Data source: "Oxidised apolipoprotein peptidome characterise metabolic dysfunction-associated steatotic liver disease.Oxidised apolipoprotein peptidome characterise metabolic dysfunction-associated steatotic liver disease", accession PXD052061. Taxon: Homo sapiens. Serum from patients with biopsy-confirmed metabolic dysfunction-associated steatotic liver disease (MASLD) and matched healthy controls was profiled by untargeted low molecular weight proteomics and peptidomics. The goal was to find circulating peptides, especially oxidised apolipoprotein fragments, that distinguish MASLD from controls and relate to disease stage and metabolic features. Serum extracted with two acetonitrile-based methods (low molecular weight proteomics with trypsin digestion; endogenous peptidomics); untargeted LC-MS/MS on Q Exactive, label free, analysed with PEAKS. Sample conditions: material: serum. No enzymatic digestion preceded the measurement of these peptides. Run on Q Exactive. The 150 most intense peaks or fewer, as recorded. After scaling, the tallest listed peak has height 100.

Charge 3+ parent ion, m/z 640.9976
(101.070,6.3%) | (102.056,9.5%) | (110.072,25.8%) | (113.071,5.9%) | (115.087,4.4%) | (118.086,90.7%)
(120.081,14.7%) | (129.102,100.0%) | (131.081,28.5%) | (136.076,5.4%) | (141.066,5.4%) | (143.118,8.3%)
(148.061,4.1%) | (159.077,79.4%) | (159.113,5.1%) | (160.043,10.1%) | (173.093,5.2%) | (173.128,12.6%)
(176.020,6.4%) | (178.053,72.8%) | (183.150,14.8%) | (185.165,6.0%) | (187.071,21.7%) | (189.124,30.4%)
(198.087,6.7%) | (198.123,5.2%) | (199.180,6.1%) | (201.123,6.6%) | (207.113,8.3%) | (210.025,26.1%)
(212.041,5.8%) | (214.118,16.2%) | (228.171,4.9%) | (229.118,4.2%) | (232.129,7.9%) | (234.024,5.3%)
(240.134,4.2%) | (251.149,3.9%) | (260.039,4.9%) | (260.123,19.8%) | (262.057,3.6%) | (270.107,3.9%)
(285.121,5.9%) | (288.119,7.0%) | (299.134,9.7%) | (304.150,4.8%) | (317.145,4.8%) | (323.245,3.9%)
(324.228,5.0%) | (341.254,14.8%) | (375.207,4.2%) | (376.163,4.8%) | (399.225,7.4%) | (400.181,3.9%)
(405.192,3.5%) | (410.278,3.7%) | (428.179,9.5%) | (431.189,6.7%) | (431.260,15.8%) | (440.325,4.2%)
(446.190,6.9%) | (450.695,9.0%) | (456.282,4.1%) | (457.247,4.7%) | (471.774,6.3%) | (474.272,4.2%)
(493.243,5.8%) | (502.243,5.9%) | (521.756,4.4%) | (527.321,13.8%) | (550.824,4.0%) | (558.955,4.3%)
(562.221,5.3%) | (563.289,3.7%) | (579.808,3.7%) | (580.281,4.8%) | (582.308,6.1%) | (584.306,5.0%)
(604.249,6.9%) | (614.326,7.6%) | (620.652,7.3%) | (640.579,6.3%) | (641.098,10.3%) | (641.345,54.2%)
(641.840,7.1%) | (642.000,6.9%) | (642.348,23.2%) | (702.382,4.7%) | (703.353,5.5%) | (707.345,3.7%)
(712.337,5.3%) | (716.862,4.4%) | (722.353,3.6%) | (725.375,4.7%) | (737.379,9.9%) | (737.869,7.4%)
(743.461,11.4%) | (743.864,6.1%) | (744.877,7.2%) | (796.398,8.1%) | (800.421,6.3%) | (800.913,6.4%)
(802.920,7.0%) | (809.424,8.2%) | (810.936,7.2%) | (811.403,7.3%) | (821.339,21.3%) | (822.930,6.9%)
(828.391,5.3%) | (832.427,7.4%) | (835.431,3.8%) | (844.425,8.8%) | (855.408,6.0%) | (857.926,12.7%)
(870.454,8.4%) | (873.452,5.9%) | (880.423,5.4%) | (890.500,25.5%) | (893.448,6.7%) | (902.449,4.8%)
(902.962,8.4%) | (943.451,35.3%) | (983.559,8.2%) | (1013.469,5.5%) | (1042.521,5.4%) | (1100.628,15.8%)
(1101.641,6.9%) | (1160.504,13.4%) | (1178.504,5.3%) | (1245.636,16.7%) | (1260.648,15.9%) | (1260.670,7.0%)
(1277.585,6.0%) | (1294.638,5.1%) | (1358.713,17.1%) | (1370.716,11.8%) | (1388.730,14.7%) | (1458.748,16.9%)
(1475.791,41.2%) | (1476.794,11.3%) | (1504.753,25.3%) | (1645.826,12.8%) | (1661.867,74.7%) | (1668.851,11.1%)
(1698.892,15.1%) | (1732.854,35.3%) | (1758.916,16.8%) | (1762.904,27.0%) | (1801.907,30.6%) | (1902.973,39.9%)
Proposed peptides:
1. TGTGESKC[Carbamidomethyl]PLM[Oxidation]VKVLDAV	0.99
Theoretical neutral mass: 1919.9696 Da | Precursor error: +0.7 ppm | Matched intensity: 47% | Backbone bonds with an ion: 14 of 17 | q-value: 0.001 | Protein: Transthyretin (TTR, P02766) | Protein positions: 23-40 | Protein's organism: Homo sapiens | Neutral mass: 1919.971 Da | Order taken from the database: T1-G2, S6-K7, P9-L10
Fragment matches:
m/z 118.086: y1+ +V
m/z 189.124: y2+ +A
m/z 304.150: y3+ +D
m/z 743.461: y7+
m/z 890.500: y8+ +M[Oxidation]
m/z 1100.628: y10+ +PL
m/z 550.824: y10++
m/z 1260.670: y11+ +C[Carbamidomethyl]
m/z 1475.791: y13+ +SK
m/z 802.920: y14++ +E
m/z 1661.867: y15+ +G
m/z 1762.904: y16+ +T
m/z 159.077: b2+ +TG
m/z 260.123: b3+ +T
m/z 317.145: b4+ +G
m/z 446.190: b5+ +E
m/z 821.339: b8+ +SKC[Carbamidomethyl]
m/z 1178.504: b11+ +PLM[Oxidation]
m/z 1277.585: b12+ +V
m/z 703.353: b13++ +K
m/z 1504.753: b14+ +V
m/z 809.424: b15++ +L
m/z 1732.854: b16+ +D
m/z 902.449: b17++ +A
m/z 399.225: y4-H2O+
m/z 1458.748: y13-NH3+
m/z 822.930: y15-NH3++
m/z 873.452: y16-NH3++
m/z 1801.907: y17-H2O+
m/z 141.066: b2-H2O+
m/z 299.134: b4-H2O+
m/z 428.179: b5-H2O+
m/z 450.695: b9-H2O++
m/z 1013.469: b10-H2O+
m/z 1160.504: b11-H2O+
m/z 743.864: b14-H2O++
m/z 800.421: b15-H2O++
m/z 800.913: b15-NH3++
m/z 1668.851: b16-CH4SO+
m/z 857.926: b16-H2O++
m/z 893.448: b17-H2O++
m/z 131.081: a2+
m/z 232.129: a3+
m/z 187.071: int. GE
m/z 201.123: int. LD-CO
m/z 228.171: int. VK
m/z 229.118: int. LD
m/z 270.107: int. TGE-H2O
m/z 288.119: int. TGE
m/z 341.254: int. KVL
m/z 375.207: int. M[Oxidation]VK
m/z 376.163: int. SKC[Carbamidomethyl]
m/z 440.325: int. VKVL
m/z 456.282: int. KVLD
m/z 457.247: int. PLM[Oxidation]V
m/z 474.272: int. M[Oxidation]VKV
m/z 102.056: immonium E
m/z 1476.794: y13+ 13C